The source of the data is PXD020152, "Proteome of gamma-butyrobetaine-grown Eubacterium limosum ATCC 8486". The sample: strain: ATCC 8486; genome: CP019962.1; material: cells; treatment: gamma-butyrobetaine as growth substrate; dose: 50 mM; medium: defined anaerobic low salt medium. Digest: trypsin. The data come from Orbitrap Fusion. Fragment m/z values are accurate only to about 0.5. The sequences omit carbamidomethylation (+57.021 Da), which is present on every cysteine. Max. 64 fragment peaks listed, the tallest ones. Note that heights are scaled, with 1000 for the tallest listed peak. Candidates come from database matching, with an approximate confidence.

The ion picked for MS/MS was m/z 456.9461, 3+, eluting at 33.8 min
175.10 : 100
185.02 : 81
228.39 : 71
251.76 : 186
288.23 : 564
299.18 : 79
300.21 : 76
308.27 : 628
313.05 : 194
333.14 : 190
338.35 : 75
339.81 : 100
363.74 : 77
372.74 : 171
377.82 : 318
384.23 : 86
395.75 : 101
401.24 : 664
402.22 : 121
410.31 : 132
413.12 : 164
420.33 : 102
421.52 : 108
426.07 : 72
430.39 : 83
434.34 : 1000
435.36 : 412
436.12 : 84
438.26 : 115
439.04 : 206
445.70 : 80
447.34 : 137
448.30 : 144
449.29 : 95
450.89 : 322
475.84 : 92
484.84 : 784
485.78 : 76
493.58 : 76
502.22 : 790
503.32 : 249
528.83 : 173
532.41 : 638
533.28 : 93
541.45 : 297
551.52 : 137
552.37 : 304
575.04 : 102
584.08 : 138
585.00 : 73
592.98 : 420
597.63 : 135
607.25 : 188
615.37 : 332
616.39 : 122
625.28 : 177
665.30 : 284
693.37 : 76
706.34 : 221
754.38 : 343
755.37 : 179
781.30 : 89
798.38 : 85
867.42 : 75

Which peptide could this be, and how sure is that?
ALQAAGLEITLIR
Estimated confidence: very high, 99%
Not ruled out: none

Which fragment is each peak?
175.10 = y1+; 185.02 = b2+; 251.76 = y4++; 288.23 = y2+; 308.27 = y5++; 313.05 = b3+ or b7++; 363.74 = y6-H2O++; 372.74 = y6++; 377.82 = b8++; 384.23 = b4+ or y3-NH3+; 401.24 = y3+; 402.22 = y3+ iso1; 434.34 = b9++; 450.89 = precursor-H2O+++; 475.84 = b10-H2O++; 484.84 = b10++; 493.58 = y9++; 502.22 = y4+; 503.32 = y4+ iso1; 528.83 = y10++; 532.41 = b11-H2O++; 541.45 = b11++; 592.98 = y11++; 615.37 = y5+; 616.39 = y5+ iso1; 625.28 = b7+; 754.38 = b8+; 755.37 = b8+ iso1; 867.42 = b9+

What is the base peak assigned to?
m/z 434.34 is b9++: the first 9 residues (ALQAAGLEI), charge 2+.

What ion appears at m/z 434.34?
m/z 434.34: b9++, the first 9 residues (ALQAAGLEI), charge 2+.